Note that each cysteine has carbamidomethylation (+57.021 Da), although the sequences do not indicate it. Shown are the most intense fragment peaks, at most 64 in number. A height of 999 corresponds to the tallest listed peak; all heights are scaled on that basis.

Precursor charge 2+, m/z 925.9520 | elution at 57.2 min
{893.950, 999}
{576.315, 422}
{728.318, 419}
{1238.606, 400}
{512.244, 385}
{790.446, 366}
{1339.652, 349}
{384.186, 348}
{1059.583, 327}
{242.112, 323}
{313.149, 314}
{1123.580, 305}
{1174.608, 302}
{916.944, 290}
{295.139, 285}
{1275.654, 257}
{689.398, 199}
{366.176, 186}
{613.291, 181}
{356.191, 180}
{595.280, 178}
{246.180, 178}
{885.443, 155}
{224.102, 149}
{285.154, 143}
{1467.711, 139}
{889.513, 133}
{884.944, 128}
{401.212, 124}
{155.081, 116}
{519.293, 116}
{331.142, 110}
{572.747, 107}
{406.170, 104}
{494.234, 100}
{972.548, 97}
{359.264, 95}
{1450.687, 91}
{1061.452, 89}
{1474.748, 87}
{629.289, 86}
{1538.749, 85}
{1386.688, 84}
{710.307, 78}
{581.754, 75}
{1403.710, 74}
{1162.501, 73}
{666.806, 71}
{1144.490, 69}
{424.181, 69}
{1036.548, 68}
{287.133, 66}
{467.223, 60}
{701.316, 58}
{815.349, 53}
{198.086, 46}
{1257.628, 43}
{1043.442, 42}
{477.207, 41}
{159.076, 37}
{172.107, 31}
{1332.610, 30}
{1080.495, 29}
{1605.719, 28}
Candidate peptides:
1) PVCGDTTGSSVTLGCLVK | high
Molecular formula: C76H131N21O28S2
Precursor mass error: -1.0 ppm
Matched intensity: 20%
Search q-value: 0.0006
Measured neutral mass: 1849.889 Da
Specificity: one end was not made by the enzyme
Order taken from the database: P1-S10, V17-K18
Fragment annotation: 576.32 = y5, 790.45 = y7, 916.94 = prec-H2O^2, 689.40 = y6, 246.18 = y2, 889.51 = y8, 519.29 = y4, 359.26 = y3, 1061.45 = b11, 1162.50 = b12, 1144.49 = b12-H2O, 1043.44 = b11-H2O, 1332.61 = b14, 1605.72 = b16

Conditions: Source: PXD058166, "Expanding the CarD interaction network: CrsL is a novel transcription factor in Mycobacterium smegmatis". The specimen is from Mycolicibacterium smegmatis. Digestion enzyme: trypsin. The mass spectrometer used was Orbitrap Fusion Lumos, with HCD as the fragmentation method.